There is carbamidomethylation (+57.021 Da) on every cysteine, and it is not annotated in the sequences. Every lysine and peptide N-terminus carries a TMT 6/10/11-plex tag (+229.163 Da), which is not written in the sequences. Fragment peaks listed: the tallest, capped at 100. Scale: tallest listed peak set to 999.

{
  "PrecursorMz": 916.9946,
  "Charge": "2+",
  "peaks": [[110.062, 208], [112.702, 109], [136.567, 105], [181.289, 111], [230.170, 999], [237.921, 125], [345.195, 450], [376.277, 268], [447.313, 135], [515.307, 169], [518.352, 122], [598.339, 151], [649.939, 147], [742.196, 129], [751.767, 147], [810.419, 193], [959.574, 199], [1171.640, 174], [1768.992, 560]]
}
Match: DLGM[+15.9949]PDGEAALAAK (prob. 99%)
Mods: oxidation on M4; Theoretical neutral mass: 1831.9755 Da; Precursor error: -0.5 ppm; Share of listed intensity explained: 64%; Protein: KN motif and ankyrin repeat domain-containing protein 2 (KANK2, Q63ZY3); Position in protein: 275-288; Measured neutral mass: 1831.975 Da; Stretches of unproven order: L2-G3, P5-D6, G7-L11
Marked peaks: 376.277 is y1, 447.313 is y2, 518.352 is y3, 959.574 is y8, 1171.640 is y10, 345.195 is b1, 515.307 is b3, 598.339 is b4-CH4SO, 810.419 is b6-CH4SO, 230.170 is whole tag

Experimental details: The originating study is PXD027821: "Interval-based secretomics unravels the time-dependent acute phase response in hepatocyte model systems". organism=Homo sapiens. Conditions of this sample: material: secretome (cell culture supernatant). The digestion used trypsin. The spectra were recorded on Q Exactive.